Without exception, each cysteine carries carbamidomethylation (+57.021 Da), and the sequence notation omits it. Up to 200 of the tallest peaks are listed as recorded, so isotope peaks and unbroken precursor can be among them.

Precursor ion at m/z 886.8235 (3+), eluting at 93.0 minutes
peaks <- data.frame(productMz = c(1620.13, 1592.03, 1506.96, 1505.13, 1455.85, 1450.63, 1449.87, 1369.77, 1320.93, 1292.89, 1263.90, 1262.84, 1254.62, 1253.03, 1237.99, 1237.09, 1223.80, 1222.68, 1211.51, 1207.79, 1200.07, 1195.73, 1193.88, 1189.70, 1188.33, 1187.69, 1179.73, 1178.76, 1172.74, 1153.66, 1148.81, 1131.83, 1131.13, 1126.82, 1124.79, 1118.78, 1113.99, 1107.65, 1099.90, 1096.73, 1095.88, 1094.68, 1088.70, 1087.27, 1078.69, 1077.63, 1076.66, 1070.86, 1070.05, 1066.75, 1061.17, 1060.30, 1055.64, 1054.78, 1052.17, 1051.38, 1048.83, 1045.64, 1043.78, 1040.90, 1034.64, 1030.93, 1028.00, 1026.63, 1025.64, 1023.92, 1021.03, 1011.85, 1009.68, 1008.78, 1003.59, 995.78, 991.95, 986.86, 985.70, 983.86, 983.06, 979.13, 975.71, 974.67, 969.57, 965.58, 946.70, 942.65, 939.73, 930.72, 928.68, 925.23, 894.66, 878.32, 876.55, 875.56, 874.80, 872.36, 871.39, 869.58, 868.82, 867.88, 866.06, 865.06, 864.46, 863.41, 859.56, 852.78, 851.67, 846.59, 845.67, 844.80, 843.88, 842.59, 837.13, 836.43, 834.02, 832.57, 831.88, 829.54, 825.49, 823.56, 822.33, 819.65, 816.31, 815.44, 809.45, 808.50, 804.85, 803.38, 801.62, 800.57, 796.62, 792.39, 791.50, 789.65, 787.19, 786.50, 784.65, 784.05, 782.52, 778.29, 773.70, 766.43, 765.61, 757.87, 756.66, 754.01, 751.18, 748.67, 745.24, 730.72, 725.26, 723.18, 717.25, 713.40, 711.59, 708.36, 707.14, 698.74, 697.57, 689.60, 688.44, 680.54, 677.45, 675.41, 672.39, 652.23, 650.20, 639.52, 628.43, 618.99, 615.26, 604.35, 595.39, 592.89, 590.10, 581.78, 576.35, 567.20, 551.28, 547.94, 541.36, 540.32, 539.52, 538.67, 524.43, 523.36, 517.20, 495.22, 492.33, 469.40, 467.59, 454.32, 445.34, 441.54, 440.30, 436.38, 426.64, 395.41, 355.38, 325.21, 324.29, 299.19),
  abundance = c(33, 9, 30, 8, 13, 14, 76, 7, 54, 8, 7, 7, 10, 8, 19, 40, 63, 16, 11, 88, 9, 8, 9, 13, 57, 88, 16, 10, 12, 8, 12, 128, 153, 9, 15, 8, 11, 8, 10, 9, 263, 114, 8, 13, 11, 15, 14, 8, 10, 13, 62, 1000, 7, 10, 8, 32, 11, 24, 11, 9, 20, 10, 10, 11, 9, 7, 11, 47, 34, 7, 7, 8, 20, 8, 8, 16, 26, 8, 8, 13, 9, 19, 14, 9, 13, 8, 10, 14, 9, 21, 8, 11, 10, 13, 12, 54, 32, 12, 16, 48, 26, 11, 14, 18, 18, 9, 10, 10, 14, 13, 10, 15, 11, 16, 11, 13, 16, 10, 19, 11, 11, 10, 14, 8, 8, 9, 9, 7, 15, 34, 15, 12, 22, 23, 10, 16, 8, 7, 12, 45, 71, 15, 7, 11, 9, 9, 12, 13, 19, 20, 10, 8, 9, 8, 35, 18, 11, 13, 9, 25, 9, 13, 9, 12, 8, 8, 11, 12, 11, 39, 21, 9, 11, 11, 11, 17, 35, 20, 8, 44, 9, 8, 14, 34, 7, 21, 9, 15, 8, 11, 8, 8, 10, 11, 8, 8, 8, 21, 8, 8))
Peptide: GQVLAAPGSITPHTEFK[+8.0142]AEVYVLSK[+8.0142]
ID confidence: confident
Molecular formula: C109[13C]12H192N26[15N]4O36; Monoisotopic mass: 2657.4400 Da; Precursor error: +3.3 ppm; Share of listed intensity explained: 36%; Bonds covered: 7 of 24; From protein: Elongation factor Tu (tuf, A6QEK0); Position in protein: 290-314; Organism: Staphylococcus aureus; Order not shown by the fragments: G1-Q2, S9-K25
Assigned peaks: 983.06 [y(17)++] | 1011.85 [y(18)++] | 1060.30 [y(19)++] | 1095.88 [y(20)++] | 1131.13 [y(21)++] | 1187.69 [y(22)++] | 792.39 [y(22)+++] | 1237.09 [y(23)++] | 540.32 [b(6)] | 1034.64 [y(9)-H2O] | 541.36 [b(6) isotope]

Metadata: Source species: Staphylococcus aureus subsp. aureus str. Newman. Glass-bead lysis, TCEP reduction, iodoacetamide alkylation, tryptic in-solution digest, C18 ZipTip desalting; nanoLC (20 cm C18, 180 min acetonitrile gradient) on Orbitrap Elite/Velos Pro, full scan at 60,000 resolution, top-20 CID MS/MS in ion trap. Protein cleavage by trypsin. Peptides were fragmented with CID. Fragment tolerance: 0.5 m/z.